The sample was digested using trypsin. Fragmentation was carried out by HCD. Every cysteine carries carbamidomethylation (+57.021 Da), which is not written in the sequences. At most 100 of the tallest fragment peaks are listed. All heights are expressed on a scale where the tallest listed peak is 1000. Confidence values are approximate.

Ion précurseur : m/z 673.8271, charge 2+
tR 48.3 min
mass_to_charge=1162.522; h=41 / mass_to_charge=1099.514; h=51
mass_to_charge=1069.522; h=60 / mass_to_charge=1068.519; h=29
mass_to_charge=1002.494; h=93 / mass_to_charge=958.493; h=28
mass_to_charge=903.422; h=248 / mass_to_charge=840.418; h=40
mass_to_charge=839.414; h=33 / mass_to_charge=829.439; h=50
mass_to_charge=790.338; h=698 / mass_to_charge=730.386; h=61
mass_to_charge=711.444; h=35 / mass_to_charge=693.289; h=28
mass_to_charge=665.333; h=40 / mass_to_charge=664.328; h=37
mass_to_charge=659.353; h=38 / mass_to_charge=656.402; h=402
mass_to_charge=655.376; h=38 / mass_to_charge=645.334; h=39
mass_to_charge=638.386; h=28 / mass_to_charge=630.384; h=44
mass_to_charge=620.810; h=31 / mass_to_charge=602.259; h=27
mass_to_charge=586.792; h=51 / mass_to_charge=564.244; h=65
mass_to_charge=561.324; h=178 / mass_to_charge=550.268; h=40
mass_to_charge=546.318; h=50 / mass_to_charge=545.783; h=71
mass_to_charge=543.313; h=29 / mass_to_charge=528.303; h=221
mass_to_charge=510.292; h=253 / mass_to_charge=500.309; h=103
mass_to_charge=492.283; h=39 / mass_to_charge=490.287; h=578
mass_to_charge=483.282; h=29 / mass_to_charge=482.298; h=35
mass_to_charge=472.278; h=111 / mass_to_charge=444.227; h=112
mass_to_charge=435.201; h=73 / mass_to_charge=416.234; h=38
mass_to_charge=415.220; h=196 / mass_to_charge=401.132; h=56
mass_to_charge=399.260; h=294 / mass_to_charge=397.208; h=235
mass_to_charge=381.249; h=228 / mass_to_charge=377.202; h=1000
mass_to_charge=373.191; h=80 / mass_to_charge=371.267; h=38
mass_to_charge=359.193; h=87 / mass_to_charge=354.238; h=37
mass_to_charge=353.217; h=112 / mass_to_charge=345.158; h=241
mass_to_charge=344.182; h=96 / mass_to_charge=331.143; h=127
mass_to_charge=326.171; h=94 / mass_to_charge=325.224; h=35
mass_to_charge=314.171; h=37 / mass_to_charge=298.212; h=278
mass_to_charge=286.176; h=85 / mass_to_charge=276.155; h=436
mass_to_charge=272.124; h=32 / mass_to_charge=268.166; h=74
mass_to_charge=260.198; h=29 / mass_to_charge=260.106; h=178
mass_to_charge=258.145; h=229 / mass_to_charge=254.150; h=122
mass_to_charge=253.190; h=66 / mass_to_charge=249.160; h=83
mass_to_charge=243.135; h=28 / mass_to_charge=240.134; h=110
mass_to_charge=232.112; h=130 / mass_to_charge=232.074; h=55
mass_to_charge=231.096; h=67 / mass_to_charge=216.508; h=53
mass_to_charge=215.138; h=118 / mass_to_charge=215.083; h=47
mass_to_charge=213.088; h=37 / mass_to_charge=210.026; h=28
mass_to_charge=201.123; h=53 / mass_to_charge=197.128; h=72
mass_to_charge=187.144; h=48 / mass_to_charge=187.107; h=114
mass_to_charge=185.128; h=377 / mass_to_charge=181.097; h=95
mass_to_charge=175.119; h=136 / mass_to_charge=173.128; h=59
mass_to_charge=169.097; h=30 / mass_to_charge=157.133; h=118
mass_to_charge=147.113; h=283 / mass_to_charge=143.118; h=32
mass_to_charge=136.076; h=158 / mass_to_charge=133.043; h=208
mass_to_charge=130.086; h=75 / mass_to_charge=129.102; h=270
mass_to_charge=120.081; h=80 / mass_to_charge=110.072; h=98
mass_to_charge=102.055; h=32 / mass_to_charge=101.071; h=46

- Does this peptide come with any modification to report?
  No modifications to list.

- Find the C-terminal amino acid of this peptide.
  K, that is, lysine.

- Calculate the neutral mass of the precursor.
  That works out to 1345.640 Da: (m/z − 1.00728) × 2.

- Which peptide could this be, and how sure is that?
  IACVLPEECQK
Confidence: 0.99

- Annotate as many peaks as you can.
  101.07 = immonium Q | 102.06 = immonium E | 129.10 = y1-H2O | 130.09 = y1-NH3 | 133.04 = immonium C(cam) | 147.11 = y1 | 157.13 = a2 | 185.13 = b2 | 258.15 = y2-NH3 | 331.14 = internal ACV | 345.16 = b3 | 373.19 = internal CVL | 416.23 = a4 | 435.20 = y3 | 444.23 = b4 | 564.24 = y4 | 693.29 = y5 | 790.34 = y6 | 903.42 = y7 | 1002.49 = y8 | 1162.52 = y9

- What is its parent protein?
  Sodium/glucose cotransporter 1 (Slc5a1, Q8C3K6), residues 343 to 353.